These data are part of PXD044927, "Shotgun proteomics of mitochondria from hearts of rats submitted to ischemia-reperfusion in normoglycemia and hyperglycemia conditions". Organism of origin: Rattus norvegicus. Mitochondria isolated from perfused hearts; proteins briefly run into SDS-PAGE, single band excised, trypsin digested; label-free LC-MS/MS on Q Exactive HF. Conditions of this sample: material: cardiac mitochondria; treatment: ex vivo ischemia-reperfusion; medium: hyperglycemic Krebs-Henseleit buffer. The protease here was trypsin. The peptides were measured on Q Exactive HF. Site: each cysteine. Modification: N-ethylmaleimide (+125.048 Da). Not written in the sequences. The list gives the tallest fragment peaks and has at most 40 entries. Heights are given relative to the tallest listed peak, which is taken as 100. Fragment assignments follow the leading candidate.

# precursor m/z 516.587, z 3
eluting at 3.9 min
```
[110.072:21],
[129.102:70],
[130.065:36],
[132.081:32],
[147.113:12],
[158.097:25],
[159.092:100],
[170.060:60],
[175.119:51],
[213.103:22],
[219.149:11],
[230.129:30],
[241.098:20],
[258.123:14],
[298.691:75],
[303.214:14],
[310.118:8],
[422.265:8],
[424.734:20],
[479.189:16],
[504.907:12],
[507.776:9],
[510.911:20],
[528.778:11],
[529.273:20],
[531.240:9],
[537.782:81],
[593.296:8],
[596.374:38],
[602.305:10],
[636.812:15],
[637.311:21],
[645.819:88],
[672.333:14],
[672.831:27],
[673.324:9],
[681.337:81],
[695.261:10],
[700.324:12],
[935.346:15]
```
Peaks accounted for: [(110.072, "imm(H)"), (159.092, "imm(W)"), (175.119, "y1"), (230.129, "a2"), (258.123, "b2"), (298.691, "y4++"), (303.214, "y2"), (422.265, "int. HRK"), (424.734, "y6++"), (479.189, "int. PEHD"), (510.911, "precursor-NH3+++"), (528.778, "y8-H2O++"), (529.273, "y8-NH3++"), (537.782, "y8++"), (593.296, "y9-H2O++"), (596.374, "y4"), (602.305, "y9++"), (636.812, "y10-H2O++"), (637.311, "y10-NH3++"), (645.819, "y10++"), (672.333, "y11-H2O++"), (681.337, "y11++")]
Best hit: WASEPEHDHRKR - 99%
PTMs: none
Elemental formula: C66H98N24O20
Calculated monoisotopic mass: 1546.7389 Da
Explained intensity: 65%
Backbone bonds with an ion: 8 of 11
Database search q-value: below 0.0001
From protein: Cytochrome c-1 (Cyc1, D3ZFQ8)
Species: Rattus norvegicus
Precursor neutral mass: 1546.739 Da